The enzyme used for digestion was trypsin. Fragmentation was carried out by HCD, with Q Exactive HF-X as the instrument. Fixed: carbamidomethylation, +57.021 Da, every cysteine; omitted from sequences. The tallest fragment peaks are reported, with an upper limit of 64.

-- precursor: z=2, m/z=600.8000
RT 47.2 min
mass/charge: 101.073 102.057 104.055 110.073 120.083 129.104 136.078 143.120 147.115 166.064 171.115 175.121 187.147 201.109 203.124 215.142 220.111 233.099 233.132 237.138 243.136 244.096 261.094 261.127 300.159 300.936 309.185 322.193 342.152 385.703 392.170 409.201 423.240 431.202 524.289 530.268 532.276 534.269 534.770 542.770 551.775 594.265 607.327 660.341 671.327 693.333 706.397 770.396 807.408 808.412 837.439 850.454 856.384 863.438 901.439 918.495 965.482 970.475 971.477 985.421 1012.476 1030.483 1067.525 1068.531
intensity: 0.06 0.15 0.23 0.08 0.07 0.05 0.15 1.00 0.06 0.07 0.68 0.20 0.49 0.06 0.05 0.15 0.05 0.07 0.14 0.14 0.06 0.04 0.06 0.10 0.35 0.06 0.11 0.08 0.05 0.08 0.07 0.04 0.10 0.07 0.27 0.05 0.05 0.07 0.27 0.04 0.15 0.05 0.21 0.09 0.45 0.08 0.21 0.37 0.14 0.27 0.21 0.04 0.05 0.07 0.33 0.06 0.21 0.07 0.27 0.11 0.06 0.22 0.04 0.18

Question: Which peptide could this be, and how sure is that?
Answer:
1. GLEMVM[+15.9949]TTFR | 99%

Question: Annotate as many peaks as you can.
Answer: 175.121 = y1, 322.193 = y2, 423.240 = y3, 524.289 = y4, 671.327 = y5, 770.396 = y6, 385.703 = y6^2, 901.439 = y7, 1030.483 = y8, 171.115 = b2, 300.159 = b3, 431.202 = b4, 530.268 = b5, 607.327 = y5-64, 706.397 = y6-64, 837.439 = y7-64, 1012.476 = y8-18, 143.120 = a2, 215.142 = internal-LE-28, 233.099 = internal-EM-28, 243.136 = internal-LE, 261.094 = internal-EM, 102.057 = Imm-E, 104.055 = Imm-M, 120.083 = Imm-F
Probable co-eluting peptide: MPYFQEIDR (2+), giving 392.170 = b3, 532.276 = y4, 660.341 = y5, 807.408 = y6, 970.475 = y7, 1067.525 = y8